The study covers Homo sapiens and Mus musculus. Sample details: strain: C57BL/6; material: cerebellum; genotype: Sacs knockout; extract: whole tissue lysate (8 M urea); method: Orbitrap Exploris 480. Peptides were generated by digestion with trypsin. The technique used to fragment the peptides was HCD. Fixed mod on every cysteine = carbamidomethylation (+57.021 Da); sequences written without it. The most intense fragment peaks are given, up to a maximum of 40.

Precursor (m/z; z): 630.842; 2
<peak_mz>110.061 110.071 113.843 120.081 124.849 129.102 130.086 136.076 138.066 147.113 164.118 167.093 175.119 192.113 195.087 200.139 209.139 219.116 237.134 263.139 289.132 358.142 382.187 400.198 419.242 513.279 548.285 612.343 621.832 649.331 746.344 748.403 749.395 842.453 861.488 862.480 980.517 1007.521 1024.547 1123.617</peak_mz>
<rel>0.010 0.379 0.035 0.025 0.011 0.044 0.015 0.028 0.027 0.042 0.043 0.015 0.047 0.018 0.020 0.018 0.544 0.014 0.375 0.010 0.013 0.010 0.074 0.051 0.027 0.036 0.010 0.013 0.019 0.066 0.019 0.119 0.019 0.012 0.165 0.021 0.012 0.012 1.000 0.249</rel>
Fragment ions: 175.119: y1+, 419.242: y3+, 548.285: y4+, 649.331: y5+, 748.403: y6+, 861.488: y7+, 1024.547: y8+, 1123.617: y9+, 237.134: b2+, 400.198: b3+, 513.279: b4+, 612.343: b5+, 289.132: y2-NH3+, 1007.521: y8-NH3+, 382.187: b3-H2O+, 209.139: a2+, 621.832: precursor-H2O++, 263.139: int. VY, 110.071: imm(H), 136.076: imm(Y)
Interpretation: HVYLVTELMR
Estimated confidence: 99%
Modified residues: none
Explained intensity: 88%
Cleavages seen: 8 of 9
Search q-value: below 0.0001
Precursor neutral mass: 1259.669 Da
Stretches of unproven order: L8-M9